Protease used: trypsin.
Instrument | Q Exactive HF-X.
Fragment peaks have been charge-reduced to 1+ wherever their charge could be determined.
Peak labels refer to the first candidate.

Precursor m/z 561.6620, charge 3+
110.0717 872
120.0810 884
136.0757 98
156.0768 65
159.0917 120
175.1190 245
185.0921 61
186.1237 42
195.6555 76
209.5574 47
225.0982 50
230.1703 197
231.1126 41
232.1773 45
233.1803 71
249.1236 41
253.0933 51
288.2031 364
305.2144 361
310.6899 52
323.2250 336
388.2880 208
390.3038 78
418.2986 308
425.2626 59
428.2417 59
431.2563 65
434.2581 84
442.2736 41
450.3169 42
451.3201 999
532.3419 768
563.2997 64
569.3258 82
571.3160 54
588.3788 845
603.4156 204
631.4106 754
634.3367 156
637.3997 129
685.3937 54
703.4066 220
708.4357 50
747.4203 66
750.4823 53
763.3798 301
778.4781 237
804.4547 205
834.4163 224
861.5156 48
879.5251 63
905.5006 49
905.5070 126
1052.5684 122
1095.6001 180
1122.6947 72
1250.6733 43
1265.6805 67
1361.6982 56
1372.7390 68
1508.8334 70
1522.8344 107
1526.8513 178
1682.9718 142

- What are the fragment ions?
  [(110.0717, "imm. H"), (120.0810, "imm. F"), (225.0982, "internal DH-28"), (231.1126, "internal FT-18"), (249.1236, "internal FT"), (253.0933, "internal DH"), (305.2144, "tag ion"), (390.3038, "a1"), (418.2986, "b1"), (451.3201, "y1"), (532.3419, "b2"), (588.3788, "y2"), (603.4156, "a3"), (631.4106, "b3"), (685.3937, "y3-18"), (703.4066, "y3"), (750.4823, "a4"), (778.4781, "b4"), (804.4547, "y4"), (861.5156, "b5-18"), (879.5251, "b5"), (905.5006, "y5"), (1052.5684, "y6"), (1095.6001, "b7"), (1265.6805, "y8"), (1682.9718, "parent")]

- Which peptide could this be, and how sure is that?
  [+304.2071]-INVFTTDHK[+304.2071] [99%]

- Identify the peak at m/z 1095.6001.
  mz=1095.6001; ion=b7; description=the first 7 residues (INVFTTD), charge 1+

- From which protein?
  Nucleoporin Nup43 (NUP43, A0A9F5J819), residues 149 to 157.

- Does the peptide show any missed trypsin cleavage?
  Zero.